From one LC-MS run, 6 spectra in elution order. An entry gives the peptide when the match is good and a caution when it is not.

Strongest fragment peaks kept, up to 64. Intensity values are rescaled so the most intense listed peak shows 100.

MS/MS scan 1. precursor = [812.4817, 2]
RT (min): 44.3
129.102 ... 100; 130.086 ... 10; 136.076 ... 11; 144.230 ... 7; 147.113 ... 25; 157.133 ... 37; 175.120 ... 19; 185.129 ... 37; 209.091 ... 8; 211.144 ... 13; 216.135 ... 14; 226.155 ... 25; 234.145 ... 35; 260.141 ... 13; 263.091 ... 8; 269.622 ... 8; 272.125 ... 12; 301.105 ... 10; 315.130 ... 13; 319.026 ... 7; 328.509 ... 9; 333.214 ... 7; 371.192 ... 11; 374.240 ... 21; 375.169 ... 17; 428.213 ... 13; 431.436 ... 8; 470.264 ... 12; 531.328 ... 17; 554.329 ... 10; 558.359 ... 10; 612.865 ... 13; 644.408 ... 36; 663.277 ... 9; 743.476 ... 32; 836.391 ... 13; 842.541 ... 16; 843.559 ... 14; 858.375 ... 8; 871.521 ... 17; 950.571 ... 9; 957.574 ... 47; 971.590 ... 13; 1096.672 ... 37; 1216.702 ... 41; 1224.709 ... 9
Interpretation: ALVDGAPKPLKEAVSK as its M+1 isotope
Reliability: 90%
Modified residues: none
Interpreted peaks:
129.102 ... 100 = y1-H2O; 130.086 ... 10 = y1-NH3; 136.076 ... 11 = ?; 144.230 ... 7 = ?; 147.113 ... 25 = y1; 157.133 ... 37 = a2; 175.120 ... 19 = ?; 185.129 ... 37 = b2; 209.091 ... 8 = ?; 211.144 ... 13 = ?; 216.135 ... 14 = y2-H2O; 226.155 ... 25 = ?; 234.145 ... 35 = y2; 260.141 ... 13 = ?; 263.091 ... 8 = ?; 269.622 ... 8 = ?; 272.125 ... 12 = int. VDG; 301.105 ... 10 = ?; 315.130 ... 13 = ?; 319.026 ... 7 = ?; 328.509 ... 9 = ?; 333.214 ... 7 = y3; 371.192 ... 11 = ?; 374.240 ... 21 = ?; 375.169 ... 17 = ?; 428.213 ... 13 = ?; 431.436 ... 8 = ?; 470.264 ... 12 = ?; 531.328 ... 17 = ?; 554.329 ... 10 = ?; 558.359 ... 10 = ?; 612.865 ... 13 = y12^2+; 644.408 ... 36 = ?; 663.277 ... 9 = ?; 743.476 ... 32 = ?; 836.391 ... 13 = ?; 842.541 ... 16 = ?; 843.559 ... 14 = ?; 858.375 ... 8 = ?; 871.521 ... 17 = y8; 950.571 ... 9 = ?; 957.574 ... 47 = ?; 971.590 ... 13 = ?; 1096.672 ... 37 = y10; 1216.702 ... 41 = ?; 1224.709 ... 9 = ?

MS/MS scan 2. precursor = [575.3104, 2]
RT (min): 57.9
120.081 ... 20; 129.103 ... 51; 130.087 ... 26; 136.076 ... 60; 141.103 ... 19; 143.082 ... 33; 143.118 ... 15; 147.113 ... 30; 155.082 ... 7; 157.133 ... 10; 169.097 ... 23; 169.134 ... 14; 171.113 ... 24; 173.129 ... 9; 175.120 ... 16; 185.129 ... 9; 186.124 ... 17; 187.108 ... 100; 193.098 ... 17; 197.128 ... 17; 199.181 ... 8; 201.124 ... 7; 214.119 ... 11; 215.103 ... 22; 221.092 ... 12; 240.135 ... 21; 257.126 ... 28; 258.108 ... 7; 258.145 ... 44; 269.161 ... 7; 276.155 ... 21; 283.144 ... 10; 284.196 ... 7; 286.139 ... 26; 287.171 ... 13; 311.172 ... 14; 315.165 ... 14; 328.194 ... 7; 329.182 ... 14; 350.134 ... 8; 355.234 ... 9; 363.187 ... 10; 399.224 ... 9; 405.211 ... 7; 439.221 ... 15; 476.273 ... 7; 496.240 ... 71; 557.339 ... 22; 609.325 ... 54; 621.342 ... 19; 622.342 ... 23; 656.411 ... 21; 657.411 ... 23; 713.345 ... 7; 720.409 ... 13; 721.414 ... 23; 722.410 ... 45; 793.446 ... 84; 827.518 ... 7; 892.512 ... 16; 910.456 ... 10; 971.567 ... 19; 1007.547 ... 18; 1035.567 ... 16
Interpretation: AAN[Deamidated]VALIGYEK
Reliability: 99%
Modified residues: deamidation on N3
Interpreted peaks:
120.081 ... 20 = ?; 129.103 ... 51 = y1-H2O; 130.087 ... 26 = y1-NH3; 136.076 ... 60 = Imm-Y; 141.103 ... 19 = ?; 143.082 ... 33 = b2; 143.118 ... 15 = ?; 147.113 ... 30 = y1; 155.082 ... 7 = ?; 157.133 ... 10 = ?; 169.097 ... 23 = ?; 169.134 ... 14 = ?; 171.113 ... 24 = ?; 173.129 ... 9 = ?; 175.120 ... 16 = ?; 185.129 ... 9 = ?; 186.124 ... 17 = ?; 187.108 ... 100 = ?; 193.098 ... 17 = ?; 197.128 ... 17 = ?; 199.181 ... 8 = ?; 201.124 ... 7 = ?; 214.119 ... 11 = ?; 215.103 ... 22 = ?; 221.092 ... 12 = ?; 240.135 ... 21 = ?; 257.126 ... 28 = ?; 258.108 ... 7 = b3; 258.145 ... 44 = y2-H2O; 269.161 ... 7 = ?; 276.155 ... 21 = y2; 283.144 ... 10 = ?; 284.196 ... 7 = int. VAL; 286.139 ... 26 = int. AN[Deamidated]V; 287.171 ... 13 = ?; 311.172 ... 14 = ?; 315.165 ... 14 = ?; 328.194 ... 7 = ?; 329.182 ... 14 = ?; 350.134 ... 8 = int. GYE; 355.234 ... 9 = int. ALIG; 363.187 ... 10 = ?; 399.224 ... 9 = int. N[Deamidated]VAL; 405.211 ... 7 = ?; 439.221 ... 15 = y3; 476.273 ... 7 = ?; 496.240 ... 71 = y4; 557.339 ... 22 = ?; 609.325 ... 54 = y5; 621.342 ... 19 = ?; 622.342 ... 23 = ?; 656.411 ... 21 = ?; 657.411 ... 23 = ?; 713.345 ... 7 = ?; 720.409 ... 13 = ?; 721.414 ... 23 = ?; 722.410 ... 45 = y6; 793.446 ... 84 = y7; 827.518 ... 7 = ?; 892.512 ... 16 = y8; 910.456 ... 10 = ?; 971.567 ... 19 = ?; 1007.547 ... 18 = y9; 1035.567 ... 16 = ?

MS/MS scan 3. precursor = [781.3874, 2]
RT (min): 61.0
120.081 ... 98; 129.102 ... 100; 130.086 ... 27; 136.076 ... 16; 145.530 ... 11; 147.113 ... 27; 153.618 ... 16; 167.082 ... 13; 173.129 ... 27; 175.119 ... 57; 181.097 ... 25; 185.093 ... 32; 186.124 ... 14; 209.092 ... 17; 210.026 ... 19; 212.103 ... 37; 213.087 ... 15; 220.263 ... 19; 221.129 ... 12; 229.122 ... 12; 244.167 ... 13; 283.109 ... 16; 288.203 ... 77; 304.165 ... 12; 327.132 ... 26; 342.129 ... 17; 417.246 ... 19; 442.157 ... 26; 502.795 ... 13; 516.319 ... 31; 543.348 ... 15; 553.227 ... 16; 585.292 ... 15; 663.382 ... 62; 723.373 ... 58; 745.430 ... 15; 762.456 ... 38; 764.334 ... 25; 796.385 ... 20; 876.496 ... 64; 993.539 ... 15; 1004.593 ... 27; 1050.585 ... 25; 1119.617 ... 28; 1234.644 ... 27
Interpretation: DPNDDKNVFVEIR as its M+1 isotope
Reliability: 99%
Modified residues: none
Interpreted peaks:
120.081 ... 98 = Imm-F; 129.102 ... 100 = ?; 130.086 ... 27 = ?; 136.076 ... 16 = ?; 145.530 ... 11 = ?; 147.113 ... 27 = ?; 153.618 ... 16 = ?; 167.082 ... 13 = ?; 173.129 ... 27 = ?; 175.119 ... 57 = y1; 181.097 ... 25 = ?; 185.093 ... 32 = a2; 186.124 ... 14 = ?; 209.092 ... 17 = ?; 210.026 ... 19 = ?; 212.103 ... 37 = int. PN; 213.087 ... 15 = b2; 220.263 ... 19 = ?; 221.129 ... 12 = ?; 229.122 ... 12 = ?; 244.167 ... 13 = ?; 283.109 ... 16 = ?; 288.203 ... 77 = y2; 304.165 ... 12 = ?; 327.132 ... 26 = b3; 342.129 ... 17 = ?; 417.246 ... 19 = y3; 442.157 ... 26 = b4; 502.795 ... 13 = y8^2+; 516.319 ... 31 = y4; 543.348 ... 15 = ?; 553.227 ... 16 = ?; 585.292 ... 15 = ?; 663.382 ... 62 = y5; 723.373 ... 58 = y12^2+; 745.430 ... 15 = y6-NH3; 762.456 ... 38 = y6; 764.334 ... 25 = ?; 796.385 ... 20 = ?; 876.496 ... 64 = y7; 993.539 ... 15 = ?; 1004.593 ... 27 = y8; 1050.585 ... 25 = ?; 1119.617 ... 28 = y9; 1234.644 ... 27 = y10

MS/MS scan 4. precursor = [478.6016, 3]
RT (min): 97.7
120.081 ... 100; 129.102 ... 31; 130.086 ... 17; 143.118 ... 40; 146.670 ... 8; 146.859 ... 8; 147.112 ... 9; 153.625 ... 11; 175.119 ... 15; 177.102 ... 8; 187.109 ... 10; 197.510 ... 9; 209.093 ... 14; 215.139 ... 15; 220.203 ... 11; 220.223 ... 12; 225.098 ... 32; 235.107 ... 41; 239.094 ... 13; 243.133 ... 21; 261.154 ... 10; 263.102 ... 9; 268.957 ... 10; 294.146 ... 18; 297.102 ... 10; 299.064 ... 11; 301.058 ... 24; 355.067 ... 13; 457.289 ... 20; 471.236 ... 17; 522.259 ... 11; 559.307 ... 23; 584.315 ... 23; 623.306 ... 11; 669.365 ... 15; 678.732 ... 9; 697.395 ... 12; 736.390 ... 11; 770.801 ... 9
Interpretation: HSVFLLLTDIM[Oxidation]K as its M+1 isotope
Reliability: 99%
Modified residues: oxidation on M11
Interpreted peaks:
120.081 ... 100 = Imm-F; 129.102 ... 31 = y1-H2O; 130.086 ... 17 = y1-NH3; 143.118 ... 40 = ?; 146.670 ... 8 = ?; 146.859 ... 8 = ?; 147.112 ... 9 = y1; 153.625 ... 11 = ?; 175.119 ... 15 = ?; 177.102 ... 8 = ?; 187.109 ... 10 = ?; 197.510 ... 9 = ?; 209.093 ... 14 = ?; 215.139 ... 15 = ?; 220.203 ... 11 = ?; 220.223 ... 12 = ?; 225.098 ... 32 = b2; 235.107 ... 41 = ?; 239.094 ... 13 = ?; 243.133 ... 21 = ?; 261.154 ... 10 = ?; 263.102 ... 9 = ?; 268.957 ... 10 = ?; 294.146 ... 18 = y2; 297.102 ... 10 = ?; 299.064 ... 11 = ?; 301.058 ... 24 = ?; 355.067 ... 13 = ?; 457.289 ... 20 = ?; 471.236 ... 17 = b4; 522.259 ... 11 = y4; 559.307 ... 23 = y5-CH4SO; 584.315 ... 23 = b5; 623.306 ... 11 = y5; 669.365 ... 15 = ?; 678.732 ... 9 = ?; 697.395 ... 12 = b6; 736.390 ... 11 = y6; 770.801 ... 9 = ?

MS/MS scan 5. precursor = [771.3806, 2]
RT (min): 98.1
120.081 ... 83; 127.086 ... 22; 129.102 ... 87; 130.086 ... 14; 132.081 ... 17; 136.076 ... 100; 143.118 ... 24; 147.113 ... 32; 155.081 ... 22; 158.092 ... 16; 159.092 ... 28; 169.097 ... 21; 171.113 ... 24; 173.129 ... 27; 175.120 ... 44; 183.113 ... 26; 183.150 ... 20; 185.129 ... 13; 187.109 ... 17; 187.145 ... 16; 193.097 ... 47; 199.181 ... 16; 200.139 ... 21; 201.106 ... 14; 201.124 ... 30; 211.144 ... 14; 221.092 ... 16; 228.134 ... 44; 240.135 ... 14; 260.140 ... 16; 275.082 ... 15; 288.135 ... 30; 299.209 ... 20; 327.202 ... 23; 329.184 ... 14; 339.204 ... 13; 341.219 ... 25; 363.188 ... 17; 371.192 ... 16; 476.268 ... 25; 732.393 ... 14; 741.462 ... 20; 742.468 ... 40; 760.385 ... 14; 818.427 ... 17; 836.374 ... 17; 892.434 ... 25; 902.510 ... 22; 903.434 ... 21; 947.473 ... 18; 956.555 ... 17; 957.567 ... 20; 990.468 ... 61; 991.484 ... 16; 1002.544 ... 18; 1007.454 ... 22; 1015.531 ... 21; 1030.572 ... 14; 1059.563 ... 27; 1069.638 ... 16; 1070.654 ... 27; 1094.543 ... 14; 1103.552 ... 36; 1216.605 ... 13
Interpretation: GYINFEN[Deamidated]NILSEK
Reliability: 45%
Other possibilities: GYINFENN[Deamidated]ILSEK, probability 40%
Too few site-determining ions to place the modification firmly.
Interpreted peaks for the leading candidate:
120.081 ... 83 = Imm-F; 127.086 ... 22 = ?; 129.102 ... 87 = y1-H2O; 130.086 ... 14 = y1-NH3; 132.081 ... 17 = ?; 136.076 ... 100 = Imm-Y; 143.118 ... 24 = ?; 147.113 ... 32 = y1; 155.081 ... 22 = ?; 158.092 ... 16 = ?; 159.092 ... 28 = ?; 169.097 ... 21 = ?; 171.113 ... 24 = ?; 173.129 ... 27 = ?; 175.120 ... 44 = ?; 183.113 ... 26 = ?; 183.150 ... 20 = ?; 185.129 ... 13 = ?; 187.109 ... 17 = ?; 187.145 ... 16 = ?; 193.097 ... 47 = a2; 199.181 ... 16 = ?; 200.139 ... 21 = ?; 201.106 ... 14 = ?; 201.124 ... 30 = ?; 211.144 ... 14 = ?; 221.092 ... 16 = b2; 228.134 ... 44 = ?; 240.135 ... 14 = ?; 260.140 ... 16 = ?; 275.082 ... 15 = ?; 288.135 ... 30 = ?; 299.209 ... 20 = ?; 327.202 ... 23 = ?; 329.184 ... 14 = ?; 339.204 ... 13 = ?; 341.219 ... 25 = int. NIL; 363.188 ... 17 = y3; 371.192 ... 16 = ?; 476.268 ... 25 = y4; 732.393 ... 14 = ?; 741.462 ... 20 = ?; 742.468 ... 40 = ?; 760.385 ... 14 = ?; 818.427 ... 17 = y7; 836.374 ... 17 = ?; 892.434 ... 25 = ?; 902.510 ... 22 = ?; 903.434 ... 21 = ?; 947.473 ... 18 = y8; 956.555 ... 17 = ?; 957.567 ... 20 = ?; 990.468 ... 61 = ?; 991.484 ... 16 = ?; 1002.544 ... 18 = ?; 1007.454 ... 22 = ?; 1015.531 ... 21 = ?; 1030.572 ... 14 = ?; 1059.563 ... 27 = ?; 1069.638 ... 16 = ?; 1070.654 ... 27 = ?; 1094.543 ... 14 = y9; 1103.552 ... 36 = ?; 1216.605 ... 13 = ?

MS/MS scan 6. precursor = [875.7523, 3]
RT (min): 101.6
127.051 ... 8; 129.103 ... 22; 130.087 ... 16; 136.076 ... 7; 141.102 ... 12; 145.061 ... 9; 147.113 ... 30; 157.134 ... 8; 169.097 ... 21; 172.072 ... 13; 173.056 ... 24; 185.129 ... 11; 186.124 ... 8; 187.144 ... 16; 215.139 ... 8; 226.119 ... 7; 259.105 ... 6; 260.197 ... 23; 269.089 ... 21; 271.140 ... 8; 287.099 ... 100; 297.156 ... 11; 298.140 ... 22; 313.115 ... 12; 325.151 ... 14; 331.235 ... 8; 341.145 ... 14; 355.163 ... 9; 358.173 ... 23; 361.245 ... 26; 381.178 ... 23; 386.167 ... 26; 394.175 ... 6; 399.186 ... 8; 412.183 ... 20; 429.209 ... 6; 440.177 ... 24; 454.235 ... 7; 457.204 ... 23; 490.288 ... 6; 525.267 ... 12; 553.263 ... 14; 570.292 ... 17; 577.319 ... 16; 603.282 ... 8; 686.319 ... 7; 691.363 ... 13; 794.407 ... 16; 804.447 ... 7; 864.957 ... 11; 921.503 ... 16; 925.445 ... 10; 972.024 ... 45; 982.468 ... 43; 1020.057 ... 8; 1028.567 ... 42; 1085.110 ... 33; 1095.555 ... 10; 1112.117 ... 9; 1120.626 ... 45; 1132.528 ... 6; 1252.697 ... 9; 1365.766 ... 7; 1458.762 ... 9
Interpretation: VTMDGATIEEAPAEIIGMGNYEAIK as its M+2 isotope
Reliability: 90%
Modified residues: none
Interpreted peaks:
127.051 ... 8 = ?; 129.103 ... 22 = y1-H2O; 130.087 ... 16 = y1-NH3; 136.076 ... 7 = Imm-Y; 141.102 ... 12 = ?; 145.061 ... 9 = ?; 147.113 ... 30 = y1; 157.134 ... 8 = ?; 169.097 ... 21 = ?; 172.072 ... 13 = ?; 173.056 ... 24 = ?; 185.129 ... 11 = ?; 186.124 ... 8 = ?; 187.144 ... 16 = ?; 215.139 ... 8 = ?; 226.119 ... 7 = ?; 259.105 ... 6 = ?; 260.197 ... 23 = y2; 269.089 ... 21 = ?; 271.140 ... 8 = ?; 287.099 ... 100 = ?; 297.156 ... 11 = ?; 298.140 ... 22 = ?; 313.115 ... 12 = ?; 325.151 ... 14 = ?; 331.235 ... 8 = y3; 341.145 ... 14 = ?; 355.163 ... 9 = ?; 358.173 ... 23 = ?; 361.245 ... 26 = ?; 381.178 ... 23 = ?; 386.167 ... 26 = ?; 394.175 ... 6 = ?; 399.186 ... 8 = ?; 412.183 ... 20 = ?; 429.209 ... 6 = ?; 440.177 ... 24 = ?; 454.235 ... 7 = ?; 457.204 ... 23 = ?; 490.288 ... 6 = ?; 525.267 ... 12 = ?; 553.263 ... 14 = ?; 570.292 ... 17 = ?; 577.319 ... 16 = ?; 603.282 ... 8 = ?; 686.319 ... 7 = ?; 691.363 ... 13 = ?; 794.407 ... 16 = y7; 804.447 ... 7 = ?; 864.957 ... 11 = ?; 921.503 ... 16 = ?; 925.445 ... 10 = y8; 972.024 ... 45 = ?; 982.468 ... 43 = y9; 1020.057 ... 8 = ?; 1028.567 ... 42 = ?; 1085.110 ... 33 = ?; 1095.555 ... 10 = y10; 1112.117 ... 9 = ?; 1120.626 ... 45 = ?; 1132.528 ... 6 = ?; 1252.697 ... 9 = ?; 1365.766 ... 7 = ?; 1458.762 ... 9 = ?

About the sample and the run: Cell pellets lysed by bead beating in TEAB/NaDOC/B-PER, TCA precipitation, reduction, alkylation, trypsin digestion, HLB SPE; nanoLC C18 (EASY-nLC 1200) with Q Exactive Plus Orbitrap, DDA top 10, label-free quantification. Recorded for this sample: organism: Clostridium kluyveri-dominated enrichment culture; material: cell pellet; medium: mineral medium. The protease here was trypsin. Fragmentation: HCD.